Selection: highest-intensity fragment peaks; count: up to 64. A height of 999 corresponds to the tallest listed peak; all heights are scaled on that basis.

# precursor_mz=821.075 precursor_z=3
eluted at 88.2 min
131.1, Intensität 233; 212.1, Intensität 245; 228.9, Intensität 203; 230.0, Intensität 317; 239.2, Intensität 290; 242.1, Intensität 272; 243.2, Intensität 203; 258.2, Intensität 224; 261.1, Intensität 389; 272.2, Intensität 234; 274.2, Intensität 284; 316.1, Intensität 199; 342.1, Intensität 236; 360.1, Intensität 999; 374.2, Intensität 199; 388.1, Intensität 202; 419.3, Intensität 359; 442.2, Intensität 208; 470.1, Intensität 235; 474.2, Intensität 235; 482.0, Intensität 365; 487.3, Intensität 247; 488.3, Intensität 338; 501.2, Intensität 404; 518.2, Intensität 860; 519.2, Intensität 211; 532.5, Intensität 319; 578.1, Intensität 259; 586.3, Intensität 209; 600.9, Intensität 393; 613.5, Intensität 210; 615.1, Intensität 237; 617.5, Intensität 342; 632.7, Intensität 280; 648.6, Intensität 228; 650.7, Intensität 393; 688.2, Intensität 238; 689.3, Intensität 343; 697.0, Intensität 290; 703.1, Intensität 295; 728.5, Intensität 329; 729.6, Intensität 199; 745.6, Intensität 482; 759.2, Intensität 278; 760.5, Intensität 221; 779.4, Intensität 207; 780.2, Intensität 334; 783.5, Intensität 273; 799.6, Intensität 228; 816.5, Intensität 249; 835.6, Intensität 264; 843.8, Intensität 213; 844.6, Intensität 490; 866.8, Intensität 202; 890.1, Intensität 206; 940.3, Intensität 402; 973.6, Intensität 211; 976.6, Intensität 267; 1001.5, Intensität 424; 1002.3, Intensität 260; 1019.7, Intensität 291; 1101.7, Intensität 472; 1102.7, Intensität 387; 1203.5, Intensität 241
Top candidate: ASMEVIQQMLQTGAEVQEQNVK (0.90)
Elemental formula: C102H173N29O37S2 | Share of listed intensity explained: 31% | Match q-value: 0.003 | Neutral mass: 2460.203 Da | Stretches of unproven order: A1-E4, I6-T12, G13-A14, N20-K22
Peak annotations:
* 360.1 = y3
* 488.3 = y4
* 617.5 = y5
* 745.6 = y6
* 844.6 = y7
* 973.6 = y8
* 487.3 = y8 2+
* 1101.7 = y10
* 419.3 = b4
* 518.2 = b5
* 272.2 = b3-H2O
* 613.5 = b6-H2O
* 131.1 = a2
* 519.2 = b5 isotope
* 1102.7 = y10 isotope

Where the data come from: Derived from Methylorubrum extorquens PA1. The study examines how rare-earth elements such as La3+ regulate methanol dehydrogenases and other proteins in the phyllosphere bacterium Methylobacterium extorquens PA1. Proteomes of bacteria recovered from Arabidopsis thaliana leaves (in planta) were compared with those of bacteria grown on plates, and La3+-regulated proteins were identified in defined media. Sample conditions: strain: PA1; material: bacterial cells. Enzymatic digestion was performed using trypsin. Mass spectrometer Orbitrap Fusion, fragmentation HCD. Fragment m/z values are accurate only to about 0.5.